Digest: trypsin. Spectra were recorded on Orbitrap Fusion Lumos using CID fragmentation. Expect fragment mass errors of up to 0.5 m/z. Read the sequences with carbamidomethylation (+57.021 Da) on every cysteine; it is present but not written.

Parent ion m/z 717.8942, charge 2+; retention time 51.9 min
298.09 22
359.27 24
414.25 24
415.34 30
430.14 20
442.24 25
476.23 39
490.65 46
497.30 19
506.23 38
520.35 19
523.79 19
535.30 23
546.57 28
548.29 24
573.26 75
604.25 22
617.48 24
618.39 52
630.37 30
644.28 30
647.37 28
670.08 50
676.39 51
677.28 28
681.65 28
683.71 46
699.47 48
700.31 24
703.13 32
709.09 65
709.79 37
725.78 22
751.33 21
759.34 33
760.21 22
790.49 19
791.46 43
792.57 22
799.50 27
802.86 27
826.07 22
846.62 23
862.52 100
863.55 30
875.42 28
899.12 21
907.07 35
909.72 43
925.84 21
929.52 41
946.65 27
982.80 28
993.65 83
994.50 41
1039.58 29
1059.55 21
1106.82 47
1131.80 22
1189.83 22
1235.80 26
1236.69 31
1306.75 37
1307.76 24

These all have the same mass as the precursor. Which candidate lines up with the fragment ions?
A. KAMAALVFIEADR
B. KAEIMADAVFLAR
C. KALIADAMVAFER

B
Matched b and y ions: 6 for A, 19 for B and 7 for C.

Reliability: 0.99
Assignments: 359.27 [y3]; 414.25 [a4]; 442.24 [b4]; 497.30 [y9++]; 506.23 [y4]; 573.26 [b5]; 618.39 [y11++]; 644.28 [b6]; 676.39 [y6]; 677.28 [y6 isotope]; 709.09 [parent-H2O++]; 759.34 [b7]; 791.46 [y7]; 792.57 [y7 isotope]; 862.52 [y8]; 863.55 [y8 isotope]; 929.52 [b9]; 993.65 [y9]; 994.50 [y9 isotope]; 1059.55 [b10-NH3]; 1106.82 [y10]; 1235.80 [y11]; 1306.75 [y12]; 1307.76 [y12 isotope]